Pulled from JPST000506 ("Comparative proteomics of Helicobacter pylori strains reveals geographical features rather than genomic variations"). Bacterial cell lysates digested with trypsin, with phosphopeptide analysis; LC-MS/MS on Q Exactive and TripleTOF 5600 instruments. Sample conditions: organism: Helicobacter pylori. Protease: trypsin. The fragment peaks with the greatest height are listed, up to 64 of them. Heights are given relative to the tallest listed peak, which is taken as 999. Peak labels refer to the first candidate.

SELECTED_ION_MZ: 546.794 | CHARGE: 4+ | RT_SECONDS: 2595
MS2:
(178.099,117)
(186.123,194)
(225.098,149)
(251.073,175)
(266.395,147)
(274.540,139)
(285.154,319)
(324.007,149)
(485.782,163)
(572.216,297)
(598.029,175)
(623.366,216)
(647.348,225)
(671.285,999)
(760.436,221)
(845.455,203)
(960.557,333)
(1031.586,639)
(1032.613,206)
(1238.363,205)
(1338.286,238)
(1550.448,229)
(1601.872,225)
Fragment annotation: [(647.348, "y5"), (760.436, "y6 +L"), (960.557, "y8 +SL"), (1031.586, "y9 +A"), (572.216, "b5"), (671.285, "b6 +V"), (225.098, "int SH"), (285.154, "int VAN")]
Proposed sequence: DSHTMVVVANVASLLYLSHK
Reliability: 0.90
Elemental formula: C97H158N26O29S; Matched intensity: 53%; Cleavages seen: 6 of 19; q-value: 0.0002; Species: Helicobacter pylori